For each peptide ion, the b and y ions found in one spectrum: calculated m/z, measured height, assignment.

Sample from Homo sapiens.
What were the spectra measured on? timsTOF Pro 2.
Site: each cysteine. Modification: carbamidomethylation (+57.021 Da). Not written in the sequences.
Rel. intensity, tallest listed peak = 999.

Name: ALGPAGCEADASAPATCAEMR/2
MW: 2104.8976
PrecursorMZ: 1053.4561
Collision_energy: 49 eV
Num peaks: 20
306.159 784 y2
410.240 553 b5
435.202 494 y3
467.261 414 b6
506.239 623 y4
627.292 999 b7
666.270 516 y5
756.334 360 b8
827.372 666 b9
838.355 381 y7
935.407 693 y8
942.399 500 b10
1006.444 285 y9
1013.436 328 b11
1093.476 199 y10
1100.468 247 b12
1164.514 714 y11
1171.505 553 b13
1279.541 564 y12
1350.578 263 y13

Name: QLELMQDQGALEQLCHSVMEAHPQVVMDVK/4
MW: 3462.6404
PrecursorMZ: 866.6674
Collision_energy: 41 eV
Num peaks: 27
181.108 891 y3++
246.181 872 y2
371.193 974 b3
484.277 719 b4
492.249 694 y4
562.300 566 y10++
591.317 439 y5
615.317 127 b5
690.385 719 y6
692.342 414 y12++
785.392 554 y14++
818.444 356 y7
858.403 999 b7
915.497 433 y8
933.937 694 y16++
947.943 509 b16++
986.461 744 b8
990.479 573 y17++
991.459 560 b17++
1040.993 592 b18++
1052.556 528 y9
1054.508 751 y18++
1119.029 541 y19++
1123.593 439 y10
1175.571 903 y20++
1239.601 350 y22++
1383.676 649 y12

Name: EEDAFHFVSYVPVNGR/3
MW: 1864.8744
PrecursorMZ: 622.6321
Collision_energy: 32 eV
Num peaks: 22
271.656 200 y5++
346.183 102 y3
365.146 163 b6++
445.252 162 y4
531.730 125 b9++
542.305 999 y5
592.225 151 b5
637.836 185 y11++
641.373 89 y6
711.322 82 b12++
729.284 44 b6
804.402 130 y14++
804.436 87 y7
846.389 173 b15++
876.352 101 b7
891.468 76 y8
975.421 153 b8
990.537 104 y9
1062.453 121 b9
1137.605 214 y10
1225.516 73 b10
1324.584 229 b11

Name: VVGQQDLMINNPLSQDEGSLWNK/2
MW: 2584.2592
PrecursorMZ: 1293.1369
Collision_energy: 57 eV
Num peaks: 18
447.235 336 y3
512.283 356 b5
560.319 302 y4
627.310 643 b6
647.351 663 y5
704.373 391 y6
740.394 999 b7
833.415 336 y7
871.434 386 b8
948.442 400 y8
984.518 435 b9
1076.501 109 y9
1098.561 396 b10
1163.533 455 y10
1212.604 608 b11
1373.670 435 y12
1509.773 292 b14
1601.755 311 y14

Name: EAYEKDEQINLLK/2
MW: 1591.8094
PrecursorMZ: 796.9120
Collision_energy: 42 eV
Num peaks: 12
364.150 720 b3
373.281 999 y3
487.324 659 y4
600.408 849 y5
857.509 523 y7
865.357 714 b7
972.536 646 y8
993.416 61 b8
1100.631 646 y9
1106.500 299 b9
1220.543 374 b10
1333.627 75 b11

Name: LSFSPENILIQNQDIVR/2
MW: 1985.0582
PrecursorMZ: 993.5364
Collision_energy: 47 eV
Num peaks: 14
387.271 246 y3
435.224 626 b4
630.357 573 y5
661.319 833 b6
744.400 999 y6
775.362 833 b7
872.458 293 y7
888.446 433 b8
985.543 546 y8
1001.530 686 b9
1098.627 526 y9
1211.711 333 y10
1325.754 913 y11
1551.849 346 y13

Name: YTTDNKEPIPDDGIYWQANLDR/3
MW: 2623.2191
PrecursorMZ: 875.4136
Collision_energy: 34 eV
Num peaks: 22
358.688 537 y6++
426.690 703 b7++
451.728 886 y7++
517.273 548 y4
531.759 618 b9++
533.259 806 y8++
588.310 698 y5
716.369 736 y6
723.823 730 b13++
781.865 999 y13++
852.373 419 b7
861.896 440 b15++
886.934 639 y15++
902.448 886 y7
949.426 269 b8
954.936 521 b16++
1054.484 483 b18++
1062.510 559 b9
1065.511 628 y8
1130.037 628 y19++
1180.561 559 y20++
1446.638 252 b13